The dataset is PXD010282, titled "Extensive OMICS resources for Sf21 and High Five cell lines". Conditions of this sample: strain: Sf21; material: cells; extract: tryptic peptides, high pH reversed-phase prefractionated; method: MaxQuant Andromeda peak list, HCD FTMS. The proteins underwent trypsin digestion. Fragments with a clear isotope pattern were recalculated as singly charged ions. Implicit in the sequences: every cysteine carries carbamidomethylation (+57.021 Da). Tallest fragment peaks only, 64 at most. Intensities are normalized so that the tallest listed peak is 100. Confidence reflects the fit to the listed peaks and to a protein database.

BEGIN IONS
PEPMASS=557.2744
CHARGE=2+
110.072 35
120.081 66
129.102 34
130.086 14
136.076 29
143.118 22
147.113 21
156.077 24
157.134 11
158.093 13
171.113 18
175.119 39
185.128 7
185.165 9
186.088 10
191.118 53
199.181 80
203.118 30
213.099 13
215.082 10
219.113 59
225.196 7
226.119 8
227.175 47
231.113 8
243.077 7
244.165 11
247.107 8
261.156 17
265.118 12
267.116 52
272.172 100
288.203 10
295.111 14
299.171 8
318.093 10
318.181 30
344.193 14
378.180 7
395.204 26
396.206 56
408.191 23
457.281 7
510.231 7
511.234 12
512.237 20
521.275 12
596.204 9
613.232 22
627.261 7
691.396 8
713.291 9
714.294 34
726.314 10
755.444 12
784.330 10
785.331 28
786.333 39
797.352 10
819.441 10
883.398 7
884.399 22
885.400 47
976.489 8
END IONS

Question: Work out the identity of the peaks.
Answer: 120.081: imm F, 129.102: y(1)-H2O, 130.086: y(1)-NH3, 147.113: y(1), 231.113: b(2)-CH4SO, 261.156: y(2), 267.116: a(2), 295.111: b(2), 344.193: y(3)-CH4SO, 408.191: y(3), 521.275: y(4), 755.444: y(7)-CH4SO, 819.441: y(7)

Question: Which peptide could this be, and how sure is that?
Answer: M(ox)FGQLIM(ox)NK, 99%

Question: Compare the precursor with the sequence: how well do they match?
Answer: The expected m/z is 557.2752, making the error -1.4 ppm.

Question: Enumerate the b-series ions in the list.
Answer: b2.